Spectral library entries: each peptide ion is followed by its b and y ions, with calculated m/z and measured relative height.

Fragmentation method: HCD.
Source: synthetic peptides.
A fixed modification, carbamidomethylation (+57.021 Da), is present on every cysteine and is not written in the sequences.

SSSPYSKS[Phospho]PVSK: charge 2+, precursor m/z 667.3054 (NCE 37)
1072.507 (18) = y9
812.391 (36) = y7
737.346 (5) = b7
725.359 (7) = y6
597.264 (10) = y5
580.273 (17) = y10^2
536.757 (51) = y9^2
430.266 (76) = y4
333.213 (6) = y3
262.103 (4) = b3
234.145 (100) = y2
175.071 (18) = b2
147.113 (31) = y1

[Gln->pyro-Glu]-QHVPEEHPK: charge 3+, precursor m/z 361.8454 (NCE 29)
736.362 (4) = y6
703.305 (2) = b6
639.310 (9) = y5
574.262 (3) = b5
510.267 (6) = y4
445.219 (4) = b4
420.685 (2) = b7^2
418.219 (2) = y7^2
381.224 (5) = y3
368.685 (35) = y6^2
348.167 (37) = b3
255.637 (2) = y4^2
249.098 (100) = b2
244.166 (36) = y2
191.116 (3) = y3^2
147.113 (7) = y1

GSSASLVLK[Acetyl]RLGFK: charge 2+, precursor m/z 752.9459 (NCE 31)
1360.831 (3) = y12
1358.779 (16) = b13
1273.799 (9) = y11
1211.711 (18) = b12
1202.762 (48) = y10
1154.689 (12) = b11
1115.730 (36) = y9
1041.605 (11) = b10
1002.646 (100) = y8
903.577 (97) = y7
790.493 (51) = y6
724.435 (8) = y13^2
680.919 (25) = y12^2
637.403 (23) = y11^2
620.388 (31) = y5
606.359 (3) = b12^2
602.314 (7) = b7
601.885 (26) = y10^2
558.369 (16) = y9^2
521.306 (6) = b10^2
503.246 (10) = b6
501.827 (10) = y8^2
464.287 (12) = y4
452.292 (3) = y7^2
390.162 (9) = b5
351.203 (19) = y3
303.130 (7) = b4
294.181 (13) = y2
232.093 (5) = b3
147.113 (18) = y1
145.061 (3) = b2

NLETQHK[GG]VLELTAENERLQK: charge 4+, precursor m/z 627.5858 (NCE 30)
1201.654 (6) = y10
1088.569 (20) = y9
987.522 (18) = y8
961.526 (12) = y15^2
916.485 (15) = y7
892.997 (10) = y14^2
798.431 (8) = y19^3
796.426 (15) = b13^2
787.442 (15) = y6
771.928 (12) = y13^2
760.736 (100) = y18^3
722.394 (40) = y12^2
717.722 (45) = y17^3
665.852 (25) = y11^2
641.353 (15) = y15^3
612.315 (6) = b15^3
601.330 (31) = y10^2
544.788 (23) = y9^2
544.357 (6) = y4
494.265 (14) = y8^2
458.746 (5) = y7^2
357.177 (8) = b3
228.134 (26) = b2
147.113 (25) = y1

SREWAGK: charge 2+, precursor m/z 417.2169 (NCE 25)
687.321 (100) = b6
630.299 (65) = b5
590.293 (9) = y5
559.262 (23) = b4
461.251 (8) = y4
373.701 (1) = y6^2
373.183 (11) = b3
344.164 (3) = b6^2
315.653 (3) = b5^2
280.135 (3) = b4^2
275.171 (12) = y3
244.140 (3) = b2
204.134 (43) = y2
147.113 (36) = y1

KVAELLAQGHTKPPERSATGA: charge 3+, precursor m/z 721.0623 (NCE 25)
1017.042 (50) = y20^2
967.508 (100) = y19^2
885.442 (83) = y9
867.468 (17) = y17^2
810.926 (33) = y16^2
754.384 (17) = y15^2
638.872 (67) = b12^2
443.225 (17) = y9^2

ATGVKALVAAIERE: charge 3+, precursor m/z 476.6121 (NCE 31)
971.552 (10) = y9
900.515 (9) = y8
882.541 (6) = b10
811.504 (16) = b9
787.431 (14) = y7
740.466 (24) = b8
688.362 (100) = y6
678.896 (6) = y13^2
641.398 (70) = b7
628.372 (4) = y12^2
617.325 (95) = y5
550.327 (6) = y10^2
546.288 (88) = y4
528.314 (20) = b6
457.277 (9) = b5
433.204 (67) = y3
370.737 (5) = b8^2
329.182 (7) = b4
304.162 (21) = y2
273.648 (11) = y4^2
173.092 (14) = b2

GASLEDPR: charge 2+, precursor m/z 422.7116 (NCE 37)
716.357 (3) = y6
629.325 (2) = y5
516.241 (4) = y4
272.172 (100) = y2
216.098 (4) = b3
175.119 (13) = y1
129.066 (7) = b2